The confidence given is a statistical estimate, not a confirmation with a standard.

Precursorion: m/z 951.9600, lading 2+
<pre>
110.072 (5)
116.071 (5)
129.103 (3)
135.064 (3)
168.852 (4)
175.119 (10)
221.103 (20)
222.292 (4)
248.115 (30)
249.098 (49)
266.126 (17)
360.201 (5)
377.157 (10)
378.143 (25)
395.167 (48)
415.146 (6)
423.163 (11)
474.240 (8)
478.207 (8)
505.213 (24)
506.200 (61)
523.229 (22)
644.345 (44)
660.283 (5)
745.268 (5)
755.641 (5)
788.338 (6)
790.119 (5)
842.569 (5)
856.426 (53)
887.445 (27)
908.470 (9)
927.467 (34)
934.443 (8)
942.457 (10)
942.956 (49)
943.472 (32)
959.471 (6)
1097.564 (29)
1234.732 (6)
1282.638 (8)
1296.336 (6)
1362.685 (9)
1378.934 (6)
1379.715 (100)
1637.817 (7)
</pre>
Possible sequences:
* QHEQPGQGIAPDAVNGQR picked at isotope +1 | strong, 85%
* something unlisted | very weak, 15%
Elemental formula: C78H124N28O28
Monoisotopic mass: 1900.9140 Da
Explained intensity: 81%
Cleavages seen: 12 of 17
Source protein: Lipopolysaccharide-responsive and beige-like anchor protein (LRBA, P50851)
Taxon: Homo sapiens
Neutral mass: 1901.905 Da (M+1 peak)
Identified fragments: immonium H (110.072) | y1+ (175.119) | b2-H2O+ (248.115) | b2-NH3+ (249.098) | b2+ (266.126) | y3+ (360.201) | b3-H2O+ (377.157) | b3-NH3+ (378.143) | b3+ (395.167) | y4+ (474.240) | b4-H2O+ (505.213) | b4-NH3+ (506.200) | b4+ (523.229) | y6+ (644.345) | b6-NH3+ (660.283) | b7-NH3+ (788.338) | y8+ (856.426) | y17++ (887.445) | y9+ (927.467) | p-H2O++ (942.457) | p-NH3++ (942.956) | y11+ (1097.564) | y13+ (1282.638) | y14-NH3+ (1362.685) | y14+ (1379.715)

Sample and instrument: Taxonomy: Homo sapiens. Conditions of this sample: strain: HEK293T; material: cells; method: Q Exactive, data-dependent MS/MS. enzyme=trypsin. Which fragmentation method? HCD.